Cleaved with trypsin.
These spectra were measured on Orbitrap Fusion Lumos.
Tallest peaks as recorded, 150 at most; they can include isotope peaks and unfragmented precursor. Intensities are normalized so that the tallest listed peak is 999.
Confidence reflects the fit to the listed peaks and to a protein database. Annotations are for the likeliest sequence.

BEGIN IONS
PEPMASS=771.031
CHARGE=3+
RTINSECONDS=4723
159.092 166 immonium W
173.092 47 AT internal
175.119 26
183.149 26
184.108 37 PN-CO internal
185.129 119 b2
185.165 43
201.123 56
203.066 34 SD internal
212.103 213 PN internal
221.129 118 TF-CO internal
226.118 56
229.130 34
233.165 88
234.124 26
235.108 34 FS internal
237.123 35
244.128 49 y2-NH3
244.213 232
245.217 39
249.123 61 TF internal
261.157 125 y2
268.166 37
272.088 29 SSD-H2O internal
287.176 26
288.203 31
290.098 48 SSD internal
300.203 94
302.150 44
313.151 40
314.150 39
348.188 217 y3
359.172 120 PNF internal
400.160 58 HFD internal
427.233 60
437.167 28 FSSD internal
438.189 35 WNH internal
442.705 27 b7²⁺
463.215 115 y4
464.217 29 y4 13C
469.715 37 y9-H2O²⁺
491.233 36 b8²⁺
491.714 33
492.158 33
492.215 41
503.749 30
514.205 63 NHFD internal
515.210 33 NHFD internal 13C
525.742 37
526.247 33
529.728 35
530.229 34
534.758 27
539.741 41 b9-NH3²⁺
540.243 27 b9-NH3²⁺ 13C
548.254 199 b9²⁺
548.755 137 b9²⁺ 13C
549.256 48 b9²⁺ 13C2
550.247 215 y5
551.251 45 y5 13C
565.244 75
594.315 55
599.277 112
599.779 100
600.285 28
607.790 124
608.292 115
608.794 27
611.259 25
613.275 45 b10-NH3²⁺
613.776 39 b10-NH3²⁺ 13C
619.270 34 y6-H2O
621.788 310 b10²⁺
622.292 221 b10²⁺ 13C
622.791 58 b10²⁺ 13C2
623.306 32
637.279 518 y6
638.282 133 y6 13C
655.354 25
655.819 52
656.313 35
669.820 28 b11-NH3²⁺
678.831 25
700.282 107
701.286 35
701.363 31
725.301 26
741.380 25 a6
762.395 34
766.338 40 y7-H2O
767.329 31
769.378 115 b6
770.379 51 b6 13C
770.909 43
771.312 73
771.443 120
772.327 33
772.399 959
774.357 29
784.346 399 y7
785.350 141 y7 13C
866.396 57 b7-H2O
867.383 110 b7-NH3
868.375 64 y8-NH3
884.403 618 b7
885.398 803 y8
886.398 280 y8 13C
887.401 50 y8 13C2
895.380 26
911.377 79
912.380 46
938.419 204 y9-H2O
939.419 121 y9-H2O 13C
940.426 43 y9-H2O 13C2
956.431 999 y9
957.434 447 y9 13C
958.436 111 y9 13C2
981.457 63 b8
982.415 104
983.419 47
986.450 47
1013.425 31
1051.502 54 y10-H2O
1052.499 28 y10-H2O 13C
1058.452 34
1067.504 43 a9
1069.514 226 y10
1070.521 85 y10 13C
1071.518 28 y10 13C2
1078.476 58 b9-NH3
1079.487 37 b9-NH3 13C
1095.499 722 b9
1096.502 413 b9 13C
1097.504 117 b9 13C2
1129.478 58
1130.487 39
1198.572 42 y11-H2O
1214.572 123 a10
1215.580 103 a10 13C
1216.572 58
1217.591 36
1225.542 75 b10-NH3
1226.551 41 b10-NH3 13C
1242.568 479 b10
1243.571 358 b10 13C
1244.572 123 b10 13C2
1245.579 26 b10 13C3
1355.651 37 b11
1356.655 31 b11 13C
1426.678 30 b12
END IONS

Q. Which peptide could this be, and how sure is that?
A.
  LAWNHFDPNFIATFSSDSNK | firm

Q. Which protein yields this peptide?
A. WD repeat protein (EHI_038880, C4LZR0), residues 207 to 226; it is shared, with other genes numbering 1.

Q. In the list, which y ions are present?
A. y2, y3, y4, y5, y6, y7, y8, y9 and y10.